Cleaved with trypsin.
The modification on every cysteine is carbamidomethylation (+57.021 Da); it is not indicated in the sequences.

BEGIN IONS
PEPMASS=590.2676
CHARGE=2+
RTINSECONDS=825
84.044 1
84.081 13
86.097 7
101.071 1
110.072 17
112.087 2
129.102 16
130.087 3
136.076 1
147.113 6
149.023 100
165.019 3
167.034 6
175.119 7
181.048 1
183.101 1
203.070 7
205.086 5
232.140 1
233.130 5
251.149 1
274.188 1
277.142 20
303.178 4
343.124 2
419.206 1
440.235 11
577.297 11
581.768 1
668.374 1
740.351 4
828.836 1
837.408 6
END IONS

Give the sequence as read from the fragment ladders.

Precursor record: m/z 590.2676 | charge 2+ | neutral mass 1178.521 Da.

y ions in order from the C-terminus, measured from water plus a proton (19.018):
y1 175.119: +156.101 = R
y2 232.140: +57.021 = G
y3 303.178: +71.038 = A
y4 440.235: +137.057 = H
y5 577.297: +137.062 = H
y6 740.351: +163.054 = Y
y7 837.408: +97.057 = P
Last y -> MH+ (whole peptide): 342.12 = an unread stretch

Result: [342.12]PYHHAGR, incomplete where a mass is shown.

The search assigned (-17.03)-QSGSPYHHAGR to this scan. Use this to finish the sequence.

The gap of 342.12 is (-17.03)-QSGS, calculated 342.118.
Whole peptide: calculated 1178.522 Da, measured 1178.521.

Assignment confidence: 99%
Ions assigned: H immonium = 110.072; y5 = 577.297; y4 = 440.235; y1 = 175.119; y7 = 837.408; y3 = 303.178; y6 = 740.351; R-NH3 immonium = 112.087; b4 = 343.124; y7++ = 419.206; Q immonium = 101.071; a1 = 84.044; Y immonium = 136.076; y2 = 232.140